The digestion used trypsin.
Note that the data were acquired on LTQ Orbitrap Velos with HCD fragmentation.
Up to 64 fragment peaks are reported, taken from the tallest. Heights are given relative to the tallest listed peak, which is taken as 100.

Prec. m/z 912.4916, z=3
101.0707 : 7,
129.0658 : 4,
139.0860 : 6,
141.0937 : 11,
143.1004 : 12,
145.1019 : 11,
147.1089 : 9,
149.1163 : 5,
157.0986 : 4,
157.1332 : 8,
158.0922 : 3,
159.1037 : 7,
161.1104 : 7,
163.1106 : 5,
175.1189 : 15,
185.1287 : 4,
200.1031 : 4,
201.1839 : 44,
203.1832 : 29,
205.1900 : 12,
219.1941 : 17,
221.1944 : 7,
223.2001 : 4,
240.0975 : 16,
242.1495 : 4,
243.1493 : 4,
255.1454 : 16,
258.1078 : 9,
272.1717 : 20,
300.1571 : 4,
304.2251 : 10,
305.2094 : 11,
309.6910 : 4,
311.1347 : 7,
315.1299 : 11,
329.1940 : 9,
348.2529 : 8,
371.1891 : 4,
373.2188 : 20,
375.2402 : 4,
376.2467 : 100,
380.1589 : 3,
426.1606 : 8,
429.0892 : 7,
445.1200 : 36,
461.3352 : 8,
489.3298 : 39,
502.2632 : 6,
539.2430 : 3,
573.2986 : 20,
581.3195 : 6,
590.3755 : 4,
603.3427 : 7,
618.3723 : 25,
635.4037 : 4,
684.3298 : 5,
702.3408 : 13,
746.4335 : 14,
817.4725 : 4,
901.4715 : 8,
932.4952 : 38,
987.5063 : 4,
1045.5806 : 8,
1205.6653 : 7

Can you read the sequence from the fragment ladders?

The neutral mass of the precursor (m/z 912.4916, 3+) is 2734.453 Da.

In the y series, reading runs from the C-terminus and begins at water plus a proton (19.018):
y1 175.1189: +156.1011 = R
y2 272.1717: +97.0528 = P
y3 373.2188: +101.0471 = T
y4 502.2632: +129.0444 = E
y5 573.2986: +71.0354 = A
y6 702.3408: +129.0422 = E
y8 1205.6653: +503.3245 = perhaps A + K(+304.21) (order unknown)
Delta (MH+ - last y): 1529.79 = a gap (residues unknown)

b ladder as read from the N-terminus, with a proton (1.007) as the base:
b1 376.2467: +375.2394 = A with the terminal +304.21
b2 489.3298: +113.0831 = L/I
b3 618.3723: +129.0425 = E
b4 746.4335: +128.0612 = Q
b5 817.4725: +71.0390 = A
b6 932.4952: +115.0227 = D
b7 1045.5806: +113.0854 = L/I

The complement of y 1205.6653 lies 485.22 from b 1045.5806: a gap (residues unknown)

Sequence with mass gaps: (itraq8)-ALEQADL[gap 485.22][gap 503.3245]EAETPR. Each L may be isoleucine.

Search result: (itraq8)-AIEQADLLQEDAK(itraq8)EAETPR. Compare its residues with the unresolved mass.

The gap of 485.22 is LQED, calculated 485.212.
The gap of 503.3245 is AK(itraq8), calculated 503.337.
Its calculated mass is 2734.460 Da, and the precursor gives 2734.453.

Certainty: high
Fragment assignments: 101.0707 is imm(Q); 158.0922 is y1-NH3; 175.1189 is y1; 200.1031 is QA internal; 240.0975 is EQ-H2O internal; 242.1495 is LQ internal; 255.1454 is y2-NH3; 258.1078 is EQ internal; 272.1717 is y2; 300.1571 is ADL internal; 305.2094 is cleaved tag; 315.1299 is QAD internal; 348.2529 is a1; 371.1891 is IEQ internal; 373.2188 is y3; 376.2467 is b1; 461.3352 is a2; 489.3298 is b2; 502.2632 is y4; 573.2986 is y5; 590.3755 is a3; 603.3427 is y8²⁺; 618.3723 is b3; 684.3298 is y6-H2O; 702.3408 is y6; 746.4335 is b4; 817.4725 is b5; 932.4952 is b6; 1045.5806 is b7; 1205.6653 is y8